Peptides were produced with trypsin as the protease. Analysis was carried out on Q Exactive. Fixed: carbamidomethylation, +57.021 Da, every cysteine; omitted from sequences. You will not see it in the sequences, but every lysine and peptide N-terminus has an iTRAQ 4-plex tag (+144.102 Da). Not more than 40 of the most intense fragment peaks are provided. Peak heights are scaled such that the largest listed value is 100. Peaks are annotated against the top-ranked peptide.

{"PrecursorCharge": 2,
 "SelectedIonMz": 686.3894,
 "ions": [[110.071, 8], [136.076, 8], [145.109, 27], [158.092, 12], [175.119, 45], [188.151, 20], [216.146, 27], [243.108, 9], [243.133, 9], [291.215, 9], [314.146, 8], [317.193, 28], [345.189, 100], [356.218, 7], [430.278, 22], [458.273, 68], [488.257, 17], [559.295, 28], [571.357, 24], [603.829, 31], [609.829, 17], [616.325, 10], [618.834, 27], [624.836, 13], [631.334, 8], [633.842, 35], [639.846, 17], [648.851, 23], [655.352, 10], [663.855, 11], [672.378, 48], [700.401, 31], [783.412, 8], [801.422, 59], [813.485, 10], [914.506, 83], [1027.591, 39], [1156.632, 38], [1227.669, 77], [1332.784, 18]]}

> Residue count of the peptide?
12 residues in total.

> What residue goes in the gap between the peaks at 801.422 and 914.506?
The residue matching the gap of 113.084 is leucine or isoleucine (L/I), residue mass 113.084.

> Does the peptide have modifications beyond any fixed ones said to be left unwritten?
Modifications to report: none.

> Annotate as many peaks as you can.
145.109 [cleaved tag], 158.092 [y(1)-NH3], 175.119 [y(1)], 188.151 [a(1)], 216.146 [b(1)], 243.108 [internal AGN], 243.133 [internal EI], 314.146 [internal AGNA], 317.193 [y(3)], 345.189 [b(2)], 356.218 [internal EIL], 430.278 [a(3)], 458.273 [b(3)], 488.257 [y(5)], 559.295 [y(6)], 571.357 [b(4)], 655.352 [y(7)-NH3], 672.378 [y(7)], 700.401 [b(5)], 783.412 [y(8)-H2O], 801.422 [y(8)], 813.485 [b(6)], 914.506 [y(9)], 1027.591 [y(10)], 1156.632 [y(11)]

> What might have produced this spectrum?
AEILELAGNAAR (0.99)

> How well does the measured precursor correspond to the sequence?
Computed m/z 686.3893, giving +0.2 ppm error.

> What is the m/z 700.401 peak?
m/z 700.401 is assigned as b(5), that is, the first 5 residues (AEILE), charge 1+.